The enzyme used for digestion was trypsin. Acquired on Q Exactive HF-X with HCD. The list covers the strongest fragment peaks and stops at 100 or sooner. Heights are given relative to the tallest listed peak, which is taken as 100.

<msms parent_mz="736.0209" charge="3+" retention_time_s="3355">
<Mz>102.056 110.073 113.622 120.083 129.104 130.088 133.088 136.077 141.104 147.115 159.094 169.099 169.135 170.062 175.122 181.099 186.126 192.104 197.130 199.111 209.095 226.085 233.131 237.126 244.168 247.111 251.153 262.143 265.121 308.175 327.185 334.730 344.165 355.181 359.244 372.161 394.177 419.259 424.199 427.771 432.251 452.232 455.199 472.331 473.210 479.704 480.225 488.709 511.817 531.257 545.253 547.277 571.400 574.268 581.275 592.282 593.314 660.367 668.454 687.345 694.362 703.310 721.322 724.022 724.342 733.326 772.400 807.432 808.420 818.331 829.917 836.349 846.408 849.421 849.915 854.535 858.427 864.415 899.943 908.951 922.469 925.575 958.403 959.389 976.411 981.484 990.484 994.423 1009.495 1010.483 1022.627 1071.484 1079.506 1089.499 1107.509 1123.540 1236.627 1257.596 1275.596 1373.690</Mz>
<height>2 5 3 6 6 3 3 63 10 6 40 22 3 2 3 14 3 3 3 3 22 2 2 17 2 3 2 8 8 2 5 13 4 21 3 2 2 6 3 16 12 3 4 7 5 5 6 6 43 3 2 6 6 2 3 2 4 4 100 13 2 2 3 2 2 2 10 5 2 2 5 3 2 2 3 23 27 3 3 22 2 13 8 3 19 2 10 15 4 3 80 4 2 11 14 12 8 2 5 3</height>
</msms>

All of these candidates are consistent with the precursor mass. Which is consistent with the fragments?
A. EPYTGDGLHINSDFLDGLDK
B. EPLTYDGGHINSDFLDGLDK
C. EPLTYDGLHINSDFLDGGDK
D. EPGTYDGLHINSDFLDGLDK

Choose A, EPYTGDGLHINSDFLDGLDK. Matching the b and y ions to the spectrum gives 17 for A, 13 for B, 4 for C and 15 for D.

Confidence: 99%
Marked peaks:
147.12	y1
262.14	y2
432.25	y4
547.28	y5
660.37	y6
807.43	y7
922.47	y8
1009.50	y9
1123.54	y10
1236.63	y11
1373.69	y12
687.35	y12^2
772.40	y14^2
829.92	y15^2
858.43	y16^2
908.95	y17^2
990.48	y18^2
129.10	y1-H2O
130.09	y1-NH3
849.42	y16-H2O^2
849.92	y16-NH3^2
899.94	y17-H2O^2
981.48	y18-H2O^2
209.10	b2-H2O
372.16	b3-H2O
473.21	b4-H2O
102.06	a1
199.11	a2
308.18	internal GLH
452.23	internal HINS
110.07	imm. H
120.08	imm. F
136.08	imm. Y